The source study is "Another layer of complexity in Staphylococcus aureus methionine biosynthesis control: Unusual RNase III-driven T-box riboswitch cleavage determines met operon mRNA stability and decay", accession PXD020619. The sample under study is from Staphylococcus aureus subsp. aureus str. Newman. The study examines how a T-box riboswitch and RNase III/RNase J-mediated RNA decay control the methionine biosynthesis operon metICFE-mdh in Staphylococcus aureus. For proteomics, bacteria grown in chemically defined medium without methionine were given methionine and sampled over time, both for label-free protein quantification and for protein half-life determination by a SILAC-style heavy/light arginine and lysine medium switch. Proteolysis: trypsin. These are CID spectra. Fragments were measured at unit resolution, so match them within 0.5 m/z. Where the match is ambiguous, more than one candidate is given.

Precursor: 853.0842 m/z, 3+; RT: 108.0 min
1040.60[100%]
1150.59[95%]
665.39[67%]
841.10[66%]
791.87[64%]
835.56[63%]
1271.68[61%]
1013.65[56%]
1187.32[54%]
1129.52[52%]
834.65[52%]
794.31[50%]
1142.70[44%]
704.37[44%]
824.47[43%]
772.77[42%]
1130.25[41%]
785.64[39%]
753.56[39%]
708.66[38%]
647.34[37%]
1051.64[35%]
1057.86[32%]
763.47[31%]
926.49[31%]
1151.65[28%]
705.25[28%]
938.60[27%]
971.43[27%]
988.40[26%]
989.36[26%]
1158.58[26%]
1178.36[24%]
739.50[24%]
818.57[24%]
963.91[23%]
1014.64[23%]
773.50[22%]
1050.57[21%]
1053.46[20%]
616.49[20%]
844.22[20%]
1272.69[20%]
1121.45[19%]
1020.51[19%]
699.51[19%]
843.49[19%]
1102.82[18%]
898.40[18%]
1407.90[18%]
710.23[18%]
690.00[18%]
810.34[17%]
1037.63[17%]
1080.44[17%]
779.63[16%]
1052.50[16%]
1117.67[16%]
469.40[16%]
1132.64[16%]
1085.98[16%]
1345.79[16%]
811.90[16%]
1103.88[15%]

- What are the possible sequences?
  SPDSGHEVELVK(+8)EESYFFNISK(+8)
Match confidence: 0.99

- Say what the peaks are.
  469.40 [y4], 616.49 [y5], 699.51 [b13-H2O 2+ or y17-H2O 3+], 704.37 [y11 2+], 708.66 [b13 2+], 710.23 [b7], 763.47 [y6], 772.77 [b14 2+ or b20 3+], 791.87 [y20 3+], 824.47 [y21 3+], 898.40 [b16 2+], 926.49 [y7], 938.60 [b9], 971.43 [b17 2+], 1013.65 [y8], 1014.64 [y8 13C], 1051.64 [b10], 1052.50 [b10 13C], 1057.86 [y17 2+], 1085.98 [y18 2+], 1129.52 [y19 2+], 1132.64 [b11-H2O], 1142.70 [y9], 1150.59 [b11], 1151.65 [b11 13C], 1158.58 [b20 2+], 1187.32 [y20 2+], 1271.68 [y10], 1272.69 [y10 13C], 1407.90 [y11]

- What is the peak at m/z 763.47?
  Identity of m/z 763.47: y6 - the last 6 residues (FFNISK), charge 1+.

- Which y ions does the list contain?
  y4, y5, y6, y7, y8, y9, y10, y11, y17, y18, y19, y20 and y21.

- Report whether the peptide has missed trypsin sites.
  No missed cleavages.